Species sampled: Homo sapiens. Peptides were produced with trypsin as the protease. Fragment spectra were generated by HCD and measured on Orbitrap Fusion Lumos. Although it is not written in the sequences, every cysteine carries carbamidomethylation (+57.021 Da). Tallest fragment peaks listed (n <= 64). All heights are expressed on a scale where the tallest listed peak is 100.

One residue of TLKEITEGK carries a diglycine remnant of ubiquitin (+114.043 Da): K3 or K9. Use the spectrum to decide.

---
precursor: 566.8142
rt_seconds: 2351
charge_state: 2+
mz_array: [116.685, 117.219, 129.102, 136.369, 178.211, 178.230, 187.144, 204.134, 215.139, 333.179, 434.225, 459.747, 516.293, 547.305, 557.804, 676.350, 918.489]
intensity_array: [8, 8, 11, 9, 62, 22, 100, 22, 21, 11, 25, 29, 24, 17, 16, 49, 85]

Position of the modification: K3. Written out: TLK(+114.04)EITEGK. The site that agrees with y2 at 204.134, y4 at 434.225 and y6 at 676.350 is K3 and not K9.

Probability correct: 99%
Peak identities: 129.102 is y1-18, 187.144 is a2, 204.134 is y2, 215.139 is b2, 333.179 is y3, 434.225 is y4, 459.747 is y7^2, 516.293 is y8^2, 547.305 is y5, 557.804 is precursor-18^2, 676.350 is y6, 918.489 is y7